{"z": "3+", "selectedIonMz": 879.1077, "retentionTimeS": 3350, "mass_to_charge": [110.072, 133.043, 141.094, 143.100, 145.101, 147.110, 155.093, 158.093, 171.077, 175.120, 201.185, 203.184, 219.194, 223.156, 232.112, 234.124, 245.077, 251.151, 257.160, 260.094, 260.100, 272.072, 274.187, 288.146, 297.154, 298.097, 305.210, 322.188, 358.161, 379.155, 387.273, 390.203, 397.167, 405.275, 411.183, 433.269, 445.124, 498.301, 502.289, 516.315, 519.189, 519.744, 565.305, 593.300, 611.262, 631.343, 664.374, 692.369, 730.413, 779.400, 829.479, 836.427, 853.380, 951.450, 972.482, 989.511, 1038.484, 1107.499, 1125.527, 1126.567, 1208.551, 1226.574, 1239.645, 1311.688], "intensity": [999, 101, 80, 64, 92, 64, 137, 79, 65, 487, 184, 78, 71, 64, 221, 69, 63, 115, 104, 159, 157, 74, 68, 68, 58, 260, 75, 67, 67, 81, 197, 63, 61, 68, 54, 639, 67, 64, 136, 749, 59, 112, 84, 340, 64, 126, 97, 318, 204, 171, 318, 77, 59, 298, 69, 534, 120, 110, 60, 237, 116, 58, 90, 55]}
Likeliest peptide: [iTRAQ8plex]-QC[Carbamidomethyl]VSGDSSTVALHC[Carbamidomethyl]VVDELVR
ID confidence: very strong, 99%
Alternative assignments: nothing close
Modifications: an iTRAQ 8-plex tag on the N-terminus, carbamidomethylation on C2 and carbamidomethylation on C14
Formula: C102[13C]7H183N32[15N]O38S2
Calculated monoisotopic mass: 2634.3048 Da
Explained intensity: 77%
Backbone bonds with an ion: 19 of 20
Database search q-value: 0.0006
Order not shown by the fragments: V10-A11
Annotation:
| m/z | ion |
|---|---|
| 110.072 | immonium H |
| 133.043 | immonium C(cam) |
| 158.093 | y1-NH3 |
| 175.120 | y1 |
| 223.156 | internal LH-CO |
| 245.077 | internal DE |
| 251.151 | internal LH |
| 257.160 | y2-NH3 |
| 274.187 | y2 |
| 298.097 | internal HC[Carbamidomethyl] |
| 305.210 | cleaved tag |
| 322.188 | internal ALH |
| 358.161 | internal DEL |
| 387.273 | y3 |
| 397.167 | internal HC[Carbamidomethyl]V |
| 405.275 | a1 |
| 411.183 | internal LHC[Carbamidomethyl] |
| 433.269 | b1 |
| 498.301 | y4-H2O |
| 516.315 | y4 |
| 565.305 | a2 |
| 593.300 | b2 |
| 631.343 | y5 |
| 664.374 | a3 |
| 692.369 | b3 |
| 730.413 | y6 |
| 779.400 | b4 |
| 829.479 | y7 |
| 836.427 | b5 |
| 951.450 | b6 |
| 972.482 | y18^2+ |
| 989.511 | y8 |
| 1038.484 | b7 |
| 1107.499 | b8-H2O |
| 1125.527 | b8 |
| 1126.567 | y9 |
| 1208.551 | b9-H2O |
| 1226.574 | b9 |
| 1239.645 | y10 |

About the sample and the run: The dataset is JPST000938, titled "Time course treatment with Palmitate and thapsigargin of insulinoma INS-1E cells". The sample analysed here came from Rattus rattus. Sample details: material: INS-1E insulinoma cells; strain: INS-1E. The proteins had been digested by trypsin. Instrument used: LTQ Orbitrap Velos. Fragmentation used: HCD.